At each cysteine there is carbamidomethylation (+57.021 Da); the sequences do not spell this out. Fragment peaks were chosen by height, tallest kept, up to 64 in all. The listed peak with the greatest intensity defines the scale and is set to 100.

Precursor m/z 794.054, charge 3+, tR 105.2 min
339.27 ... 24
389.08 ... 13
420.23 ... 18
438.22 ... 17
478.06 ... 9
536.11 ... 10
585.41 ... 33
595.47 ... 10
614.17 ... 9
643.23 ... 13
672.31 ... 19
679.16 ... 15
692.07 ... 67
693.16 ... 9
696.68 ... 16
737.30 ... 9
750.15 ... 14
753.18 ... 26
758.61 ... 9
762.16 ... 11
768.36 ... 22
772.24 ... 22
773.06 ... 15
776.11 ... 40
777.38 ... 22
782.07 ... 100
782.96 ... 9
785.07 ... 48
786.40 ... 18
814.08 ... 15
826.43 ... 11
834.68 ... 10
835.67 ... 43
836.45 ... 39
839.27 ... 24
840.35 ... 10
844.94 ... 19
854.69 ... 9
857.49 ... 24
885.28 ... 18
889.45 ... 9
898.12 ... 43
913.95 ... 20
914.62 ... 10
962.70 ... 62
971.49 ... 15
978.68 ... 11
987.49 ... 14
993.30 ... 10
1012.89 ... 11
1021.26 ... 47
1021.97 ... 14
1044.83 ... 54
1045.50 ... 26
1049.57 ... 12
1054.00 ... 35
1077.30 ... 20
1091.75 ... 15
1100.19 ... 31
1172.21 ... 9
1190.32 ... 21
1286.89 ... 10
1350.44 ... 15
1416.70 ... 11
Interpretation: LCDFGVSGQLIDSMANSFVGTR(+6)
Confidence: very strong
Chemical formula: C95[13C]6H160N28O34S2
Matched intensity: 38%
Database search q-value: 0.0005
Precursor neutral mass: 2379.140 Da
Peaks accounted for: {"y3": 339.27, "y4": 438.22, "y5": 585.41, "y6": 672.31, "y7": 786.40, "y8": 857.49, "y13": 1416.70, "y16^2": 844.94, "y20^2": 1054.00, "b3": 389.08, "b4": 536.11, "b6": 692.07, "b10": 1077.30, "b13^2": 696.68, "b16^2": 854.69, "b17^2": 898.12, "b19^2": 1021.26, "b21^2": 1100.19, "y4-H2O": 420.23, "y7-H2O": 768.36, "b17-H2O^2": 889.45, "y11 or b11": 1190.32, "b6 13C": 693.16}

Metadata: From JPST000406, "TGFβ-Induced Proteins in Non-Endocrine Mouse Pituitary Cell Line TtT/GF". Taxon: Mus musculus. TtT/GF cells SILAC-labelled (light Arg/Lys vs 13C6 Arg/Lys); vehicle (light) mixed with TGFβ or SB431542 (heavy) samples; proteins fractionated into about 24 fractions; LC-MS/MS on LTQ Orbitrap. Conditions of this sample: strain: TtT/GF; material: cultured cells; silac mix: vehicle (light) and SB431542 TGFβ receptor I inhibitor (heavy); fraction: fraction 2. Enzymatic digestion was performed using trypsin. Analysis was carried out on LTQ Orbitrap. MS2 resolution: low (0.5 m/z tolerance).